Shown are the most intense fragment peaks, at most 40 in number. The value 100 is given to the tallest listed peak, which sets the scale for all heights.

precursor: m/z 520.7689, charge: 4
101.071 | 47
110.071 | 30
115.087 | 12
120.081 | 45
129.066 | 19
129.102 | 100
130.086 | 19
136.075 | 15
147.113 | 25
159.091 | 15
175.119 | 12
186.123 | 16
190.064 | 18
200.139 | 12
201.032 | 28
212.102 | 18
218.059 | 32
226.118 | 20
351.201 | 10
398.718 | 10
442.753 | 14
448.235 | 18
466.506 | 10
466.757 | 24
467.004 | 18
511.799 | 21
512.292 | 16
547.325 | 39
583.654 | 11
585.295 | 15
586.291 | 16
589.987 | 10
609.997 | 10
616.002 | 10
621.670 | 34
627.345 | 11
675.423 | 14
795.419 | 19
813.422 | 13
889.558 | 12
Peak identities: y1 147.113, y3 351.201, y5 547.325, y6 675.423, y8 889.558, y16+++ 621.670, y16++++ 466.506, b2 218.059, y1-H2O 129.102, y1-NH3 130.086, a2 190.064, immonium Q 101.071, immonium F 120.081
First choice: GC(+57.02)PQEKEQSFTIKPVGFK
Est. probability: 90%
Calculated monoisotopic mass: 2079.0459 Da | Mass error: +0.3 ppm | Explained intensity: 48% | Backbone bonds with an ion: 6 of 17 | Organism: Mus musculus | Neutral mass: 2079.046 Da | Order not fixed by the main ion series: G1-C2, P3-F10, T11-I12, P14-V15, G16-F17

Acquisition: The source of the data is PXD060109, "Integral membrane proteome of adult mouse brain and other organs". The material is from Mus musculus. Conditions of this sample: genotype: wild type; material: lung; extract: integral membrane fraction (carbonate-extracted); time: adult. Proteins were proteolysed with trypsin.